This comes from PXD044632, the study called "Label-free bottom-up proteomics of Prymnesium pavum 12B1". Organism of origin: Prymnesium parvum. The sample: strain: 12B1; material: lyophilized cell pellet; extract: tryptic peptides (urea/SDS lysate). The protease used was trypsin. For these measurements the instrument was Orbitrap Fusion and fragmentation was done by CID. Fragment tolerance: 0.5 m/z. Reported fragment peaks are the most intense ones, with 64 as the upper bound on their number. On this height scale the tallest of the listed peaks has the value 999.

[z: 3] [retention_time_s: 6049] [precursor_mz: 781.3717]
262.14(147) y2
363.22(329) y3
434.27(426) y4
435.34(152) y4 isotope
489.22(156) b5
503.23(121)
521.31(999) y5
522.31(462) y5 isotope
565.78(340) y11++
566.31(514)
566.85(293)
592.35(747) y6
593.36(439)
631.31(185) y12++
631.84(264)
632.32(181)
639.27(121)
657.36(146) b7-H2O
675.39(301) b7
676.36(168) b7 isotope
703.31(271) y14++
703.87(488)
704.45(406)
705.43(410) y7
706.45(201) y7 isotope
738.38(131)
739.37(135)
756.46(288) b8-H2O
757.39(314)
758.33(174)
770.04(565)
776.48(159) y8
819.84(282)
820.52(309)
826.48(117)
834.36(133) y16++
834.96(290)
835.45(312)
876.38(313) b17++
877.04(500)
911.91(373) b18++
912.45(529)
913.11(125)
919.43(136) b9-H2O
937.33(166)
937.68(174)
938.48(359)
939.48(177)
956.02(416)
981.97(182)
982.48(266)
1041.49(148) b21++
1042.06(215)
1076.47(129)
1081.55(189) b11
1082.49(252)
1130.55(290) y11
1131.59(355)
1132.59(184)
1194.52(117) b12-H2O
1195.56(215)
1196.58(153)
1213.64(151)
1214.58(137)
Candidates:
1) AGC[Carbamidomethyl]SLSVVYGSMPQEALASATSR (confidence 99%)
PTMs: carbamidomethylation on C3
Monoisotopic mass: 2341.1042 Da
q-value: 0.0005
Protein match: coproporphyrinogen oxidase (AB1Y20_003871, A0AB34J8I0)